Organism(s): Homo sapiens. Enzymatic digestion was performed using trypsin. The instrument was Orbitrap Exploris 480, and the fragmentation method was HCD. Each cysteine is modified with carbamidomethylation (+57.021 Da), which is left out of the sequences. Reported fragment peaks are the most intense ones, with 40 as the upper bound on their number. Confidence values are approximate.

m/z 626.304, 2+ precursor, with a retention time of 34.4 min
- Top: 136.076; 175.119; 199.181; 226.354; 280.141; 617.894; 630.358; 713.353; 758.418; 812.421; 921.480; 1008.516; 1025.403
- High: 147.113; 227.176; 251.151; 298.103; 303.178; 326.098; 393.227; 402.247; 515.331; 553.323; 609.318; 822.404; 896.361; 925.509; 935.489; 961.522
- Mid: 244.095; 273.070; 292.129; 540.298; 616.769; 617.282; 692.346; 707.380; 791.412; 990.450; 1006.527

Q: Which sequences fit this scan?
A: GGESYQDLVQR (near certain, 99%)

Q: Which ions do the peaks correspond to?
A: {"136.076": "Imm-Y", "175.119": "y(1)", "244.095": "b(3)", "303.178": "y(2)", "402.247": "y(3)", "515.331": "y(4)", "630.358": "y(5)", "758.418": "y(6)", "921.480": "y(7)", "1008.516": "y(8)"}

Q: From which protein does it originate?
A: 6-phosphofructo-2-kinase/fructose-2,6-bisphosphatase 2 (PFKFB2, O60825), residues 362 to 372.